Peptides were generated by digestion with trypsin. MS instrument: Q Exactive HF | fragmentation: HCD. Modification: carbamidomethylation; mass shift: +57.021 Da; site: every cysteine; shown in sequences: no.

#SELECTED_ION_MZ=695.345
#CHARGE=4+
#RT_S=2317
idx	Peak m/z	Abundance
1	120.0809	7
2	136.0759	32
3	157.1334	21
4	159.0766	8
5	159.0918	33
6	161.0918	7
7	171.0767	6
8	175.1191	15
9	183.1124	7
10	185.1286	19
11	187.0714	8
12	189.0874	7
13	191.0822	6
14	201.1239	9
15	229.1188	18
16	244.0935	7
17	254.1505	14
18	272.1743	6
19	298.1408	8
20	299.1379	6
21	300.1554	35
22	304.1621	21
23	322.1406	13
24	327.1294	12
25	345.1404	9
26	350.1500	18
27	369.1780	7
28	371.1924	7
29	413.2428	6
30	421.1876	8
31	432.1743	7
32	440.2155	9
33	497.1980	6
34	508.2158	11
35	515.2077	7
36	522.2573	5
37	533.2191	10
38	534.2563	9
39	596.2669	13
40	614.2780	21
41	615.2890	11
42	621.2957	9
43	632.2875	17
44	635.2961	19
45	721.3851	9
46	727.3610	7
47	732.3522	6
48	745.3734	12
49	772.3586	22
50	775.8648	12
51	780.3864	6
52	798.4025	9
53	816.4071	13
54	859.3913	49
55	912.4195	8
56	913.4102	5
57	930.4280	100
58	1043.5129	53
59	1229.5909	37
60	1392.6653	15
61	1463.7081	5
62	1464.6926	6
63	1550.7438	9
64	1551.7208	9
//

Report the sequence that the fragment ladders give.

Precursor neutral mass is 2777.351 Da (m/z 695.345, charge state 4+).

With water plus a proton (19.018) as the starting point, the y ladder from the C-terminus reads:
y1 175.1191: +156.1013 = R
y2 304.1621: +129.0430 = E
y4 534.2563: +230.0942 = a gap, perhaps E + T, or M + V
y5 635.2961: +101.0398 = T
y6 772.3586: +137.0625 = H
y7 859.3913: +87.0327 = S
y8 930.4280: +71.0367 = A
y9 1043.5129: +113.0849 = L/I
y10 1229.5909: +186.0780 = W
y11 1392.6653: +163.0744 = Y
y12 1463.7081: +71.0428 = A
y13 1550.7438: +87.0357 = S
Difference between MH+ and the last y ion: 1227.61 = a gap that this step does not resolve

The b series goes from the N-terminus, and its starting value is a proton (1.007):
b2 189.0874: +188.0801 = a gap, perhaps G + M, or S + T
b4 432.1743: +243.0869 = a gap, perhaps D + Q, or E + N, or G + W
b5 533.2191: +101.0448 = T
b6 632.2875: +99.0684 = V
b7 745.3734: +113.0859 = L/I
b8 816.4071: +71.0337 = A

From b 816.4071, y 1550.7438 and the neutral mass: 412.21 = a gap that this step does not resolve

Combined: [188.0801 Da][243.0869 Da]TVLA[412.21 Da]SAYWLASHT[230.0942 Da]ER. These steps give only the mass of each gap. Read L as L or I.

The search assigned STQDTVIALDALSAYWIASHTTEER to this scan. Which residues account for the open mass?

Gap 188.0801 -> ST (188.080)
Gap 243.0869 -> QD (243.086)
Gap 412.21 -> LDAL (412.232)
Gap 230.0942 -> TE (230.090)
Whole peptide: calculated 2777.351 Da, measured 2777.351.

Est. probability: 99%
Peak identities: Imm-Y = 136.08 | internal-IA-CO = 157.13 | internal-SA = 159.08 | Imm-W = 159.09 | a2+ = 161.09 | b2-H2O+ = 171.08 | y1+ = 175.12 | internal-TV-H2O = 183.11 | internal-IA = 185.13 | internal-DA = 187.07 | b2+ = 189.09 | internal-TV = 201.12 | internal-LD = 229.12 | internal-QD = 244.09 | b3-H2O+ = 299.14 | internal-ALD = 300.16 | y2+ = 304.16 | internal-SAY = 322.14 | internal-TQD-H2O = 327.13 | internal-TQD = 345.14 | internal-YW = 350.15 | internal-ALDA = 371.19 | internal-IALD = 413.24 | y7-H2O++ = 421.19 | b4+ = 432.17 | internal-SAYW = 508.22 | b5-H2O+ = 515.21 | y9++ = 522.26 | b5+ = 533.22 | y4+ = 534.26 | b6-H2O+ = 614.28 | y10++ = 615.29 | b6+ = 632.29 | y5+ = 635.30 | b7-H2O+ = 727.36 | y12++ = 732.35 | b7+ = 745.37 | y6+ = 772.36 | y13++ = 775.86 | b8-H2O+ = 798.40 | b8+ = 816.41 | y7+ = 859.39 | y8-H2O+ = 912.42 | y8-NH3+ = 913.41 | y8+ = 930.43 | y9+ = 1043.51 | y10+ = 1229.59 | y11+ = 1392.67 | y12+ = 1463.71 | y13+ = 1550.74